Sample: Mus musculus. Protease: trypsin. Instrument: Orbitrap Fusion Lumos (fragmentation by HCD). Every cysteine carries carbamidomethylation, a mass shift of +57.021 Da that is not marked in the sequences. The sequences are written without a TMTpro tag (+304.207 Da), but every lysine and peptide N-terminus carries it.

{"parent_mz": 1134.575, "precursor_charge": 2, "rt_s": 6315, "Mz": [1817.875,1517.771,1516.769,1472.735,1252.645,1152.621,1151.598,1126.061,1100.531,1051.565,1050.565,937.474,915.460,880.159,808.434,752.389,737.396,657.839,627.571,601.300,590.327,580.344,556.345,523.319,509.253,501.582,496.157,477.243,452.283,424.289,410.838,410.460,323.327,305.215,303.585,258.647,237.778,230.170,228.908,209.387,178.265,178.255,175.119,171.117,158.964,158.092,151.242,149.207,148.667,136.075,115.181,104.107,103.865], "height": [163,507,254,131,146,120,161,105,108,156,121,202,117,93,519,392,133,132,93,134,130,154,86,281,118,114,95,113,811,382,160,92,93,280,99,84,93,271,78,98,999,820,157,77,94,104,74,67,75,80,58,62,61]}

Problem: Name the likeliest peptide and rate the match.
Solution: FAGGDYTTTIEAFISASGR [very high]

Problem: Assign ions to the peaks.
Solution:
mz,ion
452.283,b1
808.434,y8
752.389,b5
424.289,a1
523.319,b2
305.215,intact tag
1516.769,y14
937.474,y9
1151.598,y11
175.119,y1
1051.565,y10 M+1
580.344,b3
1252.645,y12
737.396,y7
590.327,y6
1050.565,y10
915.460,b6
477.243,y5
1126.061,parent-NH3++
158.092,y1-NH3
136.075,imm Y

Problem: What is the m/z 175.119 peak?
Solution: The m/z 175.119 peak is y1, meaning the last residue (R), charge 1+.